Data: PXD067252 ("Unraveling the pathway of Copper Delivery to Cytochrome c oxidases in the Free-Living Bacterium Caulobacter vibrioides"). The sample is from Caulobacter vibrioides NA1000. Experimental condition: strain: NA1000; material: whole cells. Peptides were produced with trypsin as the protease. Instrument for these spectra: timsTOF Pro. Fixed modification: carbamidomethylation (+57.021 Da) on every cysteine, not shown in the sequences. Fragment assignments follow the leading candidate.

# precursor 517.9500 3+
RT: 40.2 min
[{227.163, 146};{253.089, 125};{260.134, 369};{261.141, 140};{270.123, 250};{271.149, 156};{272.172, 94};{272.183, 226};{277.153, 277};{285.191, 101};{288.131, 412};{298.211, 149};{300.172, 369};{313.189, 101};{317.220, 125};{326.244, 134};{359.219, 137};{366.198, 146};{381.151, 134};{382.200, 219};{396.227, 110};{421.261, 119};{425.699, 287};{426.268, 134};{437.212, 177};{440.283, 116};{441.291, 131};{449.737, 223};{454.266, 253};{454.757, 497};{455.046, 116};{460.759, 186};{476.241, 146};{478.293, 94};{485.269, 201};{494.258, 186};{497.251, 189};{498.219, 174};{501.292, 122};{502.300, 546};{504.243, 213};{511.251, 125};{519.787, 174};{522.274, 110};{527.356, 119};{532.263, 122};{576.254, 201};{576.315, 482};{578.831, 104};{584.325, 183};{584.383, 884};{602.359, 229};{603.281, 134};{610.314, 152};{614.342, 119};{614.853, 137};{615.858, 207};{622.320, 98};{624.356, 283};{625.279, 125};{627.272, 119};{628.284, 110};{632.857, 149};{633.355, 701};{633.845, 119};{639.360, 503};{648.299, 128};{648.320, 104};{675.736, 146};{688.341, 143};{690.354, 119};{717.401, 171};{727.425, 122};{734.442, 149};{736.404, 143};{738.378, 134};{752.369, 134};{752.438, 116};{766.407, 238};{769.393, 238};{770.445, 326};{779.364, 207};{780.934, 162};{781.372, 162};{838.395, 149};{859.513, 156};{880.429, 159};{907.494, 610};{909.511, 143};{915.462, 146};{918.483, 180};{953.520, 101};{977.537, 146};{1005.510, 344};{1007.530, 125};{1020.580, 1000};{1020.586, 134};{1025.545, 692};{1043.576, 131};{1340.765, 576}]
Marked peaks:
mz,ion
317.220,y3+ +GLK
527.356,y5+ +PL
584.383,y6+ +G
770.445,y8+ +DA
907.494,y9+ +H
1020.586,y10+ +I
576.315,y11++ +M
632.857,y12++ +L
288.131,b2+ +TW
532.263,b4+ +LM
752.438,y8-H2O+
624.356,y12-NH3++
270.123,b2-H2O+
504.243,b9-H2O++
Best match: TWLMIHDAGPLGLK (confidence 0.99)
PTMs: none | Molecular formula: C72H114N18O18S | Theoretical neutral mass: 1550.8279 Da | Explained intensity: 20% | Cleavages seen: 8 of 13 | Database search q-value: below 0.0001 | Source protein: DUF2336 domain-containing protein (CCNA_02408, A0A0H3CC06) | Residues: 287-300 | Organism: Caulobacter vibrioides | Neutral mass: 1550.828 Da
Probable co-eluting peptide: VLIALQYIHGIGQK, charge 3, m/z 518.31; its peaks: b3+ 326.244, y5+ 502.300, y6+ 639.360, y12+ 1340.765